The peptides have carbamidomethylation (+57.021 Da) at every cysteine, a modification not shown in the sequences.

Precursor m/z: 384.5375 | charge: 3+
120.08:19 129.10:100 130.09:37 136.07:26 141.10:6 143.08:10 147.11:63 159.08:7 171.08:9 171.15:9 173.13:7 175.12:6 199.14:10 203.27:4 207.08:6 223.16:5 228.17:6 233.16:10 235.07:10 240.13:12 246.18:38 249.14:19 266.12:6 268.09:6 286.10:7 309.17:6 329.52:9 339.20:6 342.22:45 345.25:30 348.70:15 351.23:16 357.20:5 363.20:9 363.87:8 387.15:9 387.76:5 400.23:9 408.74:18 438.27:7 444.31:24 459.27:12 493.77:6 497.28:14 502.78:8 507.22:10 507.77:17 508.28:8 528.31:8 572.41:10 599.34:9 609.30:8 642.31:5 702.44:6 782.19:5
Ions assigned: y1 at 147.11 | y2 at 246.18 | y3 at 345.25 | y3^2+ at 173.13 | y4 at 444.31 | y5 at 572.41 | y6^2+ at 351.23 | y7^2+ at 408.74 | y8^2+ at 459.27 | y9^2+ at 502.78 | b2 at 235.07 | y1-18 at 129.10 | y1-17 at 130.09 | y2-18 at 228.17 | y6-18^2+ at 342.22 | y7-17^2+ at 400.23 | y9-18^2+ at 493.77 | b2-64 at 171.08 | b4-64 at 387.15 | a2 at 207.08 | parent-64^3+ at 363.20 | int VV-28 at 171.15 | int VV at 199.14
Possible sequences:
1. M[+15.9949]STDEKVVVK: 99%
Formula: C48H86N12O18S
Calculated monoisotopic mass: 1150.5904 Da
Explained intensity: 62%
Cleavages seen: 9 of 9
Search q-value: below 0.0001
Protein match: Casein kinase II subunit alpha (kin-3, P18334)
Residues: 58-67
Observed mass: 1150.591 Da
Stretches of unproven order: none

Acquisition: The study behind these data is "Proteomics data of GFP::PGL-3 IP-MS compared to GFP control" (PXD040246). The sample analysed here came from Caenorhabditis elegans. Experimental condition: material: embryos; treatment: heat stress (26 °C); extract: GFP-Trap immunoprecipitation. The digesting enzyme was trypsin. Setup: Orbitrap Exploris 480, HCD.